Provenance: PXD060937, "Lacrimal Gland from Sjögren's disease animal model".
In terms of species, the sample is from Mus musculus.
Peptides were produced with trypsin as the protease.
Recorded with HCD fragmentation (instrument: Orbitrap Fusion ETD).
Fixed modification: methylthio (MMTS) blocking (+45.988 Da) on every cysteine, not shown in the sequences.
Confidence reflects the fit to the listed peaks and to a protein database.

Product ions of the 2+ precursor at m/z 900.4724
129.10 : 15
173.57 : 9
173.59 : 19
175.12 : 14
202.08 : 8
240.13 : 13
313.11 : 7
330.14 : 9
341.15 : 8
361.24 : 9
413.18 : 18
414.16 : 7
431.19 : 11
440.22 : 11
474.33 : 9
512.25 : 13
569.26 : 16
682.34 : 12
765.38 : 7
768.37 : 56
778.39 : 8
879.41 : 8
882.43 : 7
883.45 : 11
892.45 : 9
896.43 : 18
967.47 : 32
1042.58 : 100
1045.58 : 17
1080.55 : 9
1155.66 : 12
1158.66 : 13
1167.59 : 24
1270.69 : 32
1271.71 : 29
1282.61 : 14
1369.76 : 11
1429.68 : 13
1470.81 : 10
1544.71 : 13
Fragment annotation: 1042.58 (y9) | 1270.69 (y11) | 413.18 (b4-H2O) | 569.26 (internal-PENVE) | 129.10 (y1-H2O) | 512.25 (b5-H2O) | 682.34 (internal-PENVEI) | 1155.66 (y10) | 431.19 (b4) | 440.22 (internal-PENV) | 1369.76 (y12) | 1470.81 (y13) | 474.33 (y4) | 330.14 (b3) | 361.24 (y3) | 202.08 (b2) | 341.15 (internal-PEN) | 414.16 (b4-NH3) | 313.11 (b3-NH3)
ID: SNQTVDIPENVEITLK
Certainty: near certain
Calculated mass: 1798.9313 Da; Error: -0.6 ppm; Cleavages seen: 8 of 15; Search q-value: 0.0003; Peptide ends: one end was not made by the enzyme; Order not shown by the fragments: S1-N2, P8-E12, T14-K16